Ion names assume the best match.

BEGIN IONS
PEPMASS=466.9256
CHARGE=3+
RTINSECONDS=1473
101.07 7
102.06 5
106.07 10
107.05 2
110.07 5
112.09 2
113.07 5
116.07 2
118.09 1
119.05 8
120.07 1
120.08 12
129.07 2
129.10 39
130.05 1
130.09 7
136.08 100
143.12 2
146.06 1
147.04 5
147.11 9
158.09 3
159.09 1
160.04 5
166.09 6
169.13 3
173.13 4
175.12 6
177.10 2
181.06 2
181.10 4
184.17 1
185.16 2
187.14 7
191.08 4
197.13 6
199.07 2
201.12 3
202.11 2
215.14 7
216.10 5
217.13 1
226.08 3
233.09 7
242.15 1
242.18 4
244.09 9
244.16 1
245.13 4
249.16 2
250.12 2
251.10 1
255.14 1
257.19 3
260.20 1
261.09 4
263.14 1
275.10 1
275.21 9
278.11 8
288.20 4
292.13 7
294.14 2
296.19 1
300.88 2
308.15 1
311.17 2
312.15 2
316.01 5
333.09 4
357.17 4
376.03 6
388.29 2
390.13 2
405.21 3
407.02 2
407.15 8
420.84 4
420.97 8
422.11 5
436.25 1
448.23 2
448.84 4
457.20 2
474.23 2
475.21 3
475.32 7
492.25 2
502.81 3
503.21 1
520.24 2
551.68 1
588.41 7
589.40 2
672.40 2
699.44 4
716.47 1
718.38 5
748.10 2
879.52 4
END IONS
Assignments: 147.11 = y1 +K, 275.21 = y2 +K, 388.29 = y3 +I, 475.32 = y4 +S, 588.41 = y5 +L, 716.47 = y6 +Q, 879.52 = y7 +Y, 278.11 = b2 +YN, 407.15 = b3 +E, 520.24 = b4 +I, 129.10 = y1-18, 130.09 = y1-17, 257.19 = y2-18, 699.44 = y6-17, 261.09 = b2-17, 390.13 = b3-17, 503.21 = b4-17, 250.12 = a2, 492.25 = a4, 101.07 = Imm-Q, 102.06 = Imm-E, 136.08 = Imm-Y
Best hit: YNEIYQLSIKK
Match confidence: 99%
Modified residues: none; Error: -0.4 ppm; Matched intensity: 47%; Protein's organism: Plasmodium falciparum; Precursor neutral mass: 1397.755 Da; Order not shown by the fragments: Y1-N2

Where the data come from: Source species: Plasmodium falciparum 3D7. The sample: material: parasite lysate (asexual erythrocytic stages); genotype: PfCullin-1 GFP knock-in; treatment: GFP-Trap immunoprecipitation; time: asynchronous culture; medium: RPMI 1640-albumax with human erythrocytes; extract: GFP-Trap eluate, in-gel tryptic digest. The peptides result from digestion with trypsin. Data were collected with HCD fragmentation on Q Exactive HF.